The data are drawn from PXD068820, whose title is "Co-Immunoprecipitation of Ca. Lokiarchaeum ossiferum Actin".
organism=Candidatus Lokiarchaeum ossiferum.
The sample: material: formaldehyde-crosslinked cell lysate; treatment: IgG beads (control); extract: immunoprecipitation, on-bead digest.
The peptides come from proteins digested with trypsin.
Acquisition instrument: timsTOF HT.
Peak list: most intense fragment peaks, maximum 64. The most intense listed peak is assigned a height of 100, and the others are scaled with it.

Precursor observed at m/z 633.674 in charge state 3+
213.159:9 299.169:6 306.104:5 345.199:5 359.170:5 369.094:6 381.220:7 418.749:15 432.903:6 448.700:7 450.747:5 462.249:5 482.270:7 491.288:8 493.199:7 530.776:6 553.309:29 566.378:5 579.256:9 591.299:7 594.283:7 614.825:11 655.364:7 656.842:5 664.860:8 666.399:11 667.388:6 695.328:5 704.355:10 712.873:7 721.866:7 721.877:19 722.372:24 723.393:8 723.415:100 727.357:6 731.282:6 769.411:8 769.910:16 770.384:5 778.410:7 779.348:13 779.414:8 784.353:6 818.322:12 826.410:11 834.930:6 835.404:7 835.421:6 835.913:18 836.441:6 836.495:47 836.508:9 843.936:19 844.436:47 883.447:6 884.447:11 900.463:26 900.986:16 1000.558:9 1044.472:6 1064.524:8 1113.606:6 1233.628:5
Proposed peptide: VLMLNTNNYLGLATHPK
Confidence: very strong
Matched intensity: 53% | Protein match: 2-amino-3-ketobutyrate coenzyme A ligase (NEF87_000165, A0ABY6HKG1) | Protein positions: 43-59 | Protein's organism: Candidatus Lokiarchaeum | Observed mass: 1898.000 Da | Order not shown by the fragments: V1-L2, T6-N7, H15-K17
What each peak is: 213.16: b2 | 381.22: y3 | 418.75: y8 2+ | 482.27: y4 | 491.29: y9-H2O 2+ | 553.31: y5 | 664.86: y12 2+ | 666.40: y6 | 712.87: y13-H2O 2+ | 721.88: y13 2+ | 722.37: y13 2+ M+1 | 723.42: y7 | 769.41: y14-H2O 2+ | 769.91: y14-NH3 2+ | 778.41: y14 2+ | 834.93: y15-H2O 2+ | 835.42: y15-NH3 2+ | 836.50: y8 | 843.94: y15 2+ | 883.45: b8-NH3 | 900.46: b8 | 1113.61: y10 | 1233.63: b11